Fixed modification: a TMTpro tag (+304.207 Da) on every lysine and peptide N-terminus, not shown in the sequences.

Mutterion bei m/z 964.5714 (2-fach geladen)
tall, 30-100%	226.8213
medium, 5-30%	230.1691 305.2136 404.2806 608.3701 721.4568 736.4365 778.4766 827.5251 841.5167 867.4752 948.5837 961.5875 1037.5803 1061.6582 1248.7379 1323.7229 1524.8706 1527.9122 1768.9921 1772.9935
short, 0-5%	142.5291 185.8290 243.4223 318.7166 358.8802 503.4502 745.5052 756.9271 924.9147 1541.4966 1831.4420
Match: VGFIGLGIMGKPM
Est. probability: 99%
Chemical formula: C77[13C]14H152N16[15N]4O20S2
Matched intensity: 38%
Peak assignments:
305.2136  tag ion
404.2806  b1
608.3701  b3
721.4568  b4
736.4365  y4
778.4766  b5
841.5167  b11++
867.4752  y5
948.5837  b7
1037.5803  y7
1061.6582  b8
1524.8706  y12

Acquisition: The protease here was trypsin. Instrument: Orbitrap Fusion Lumos.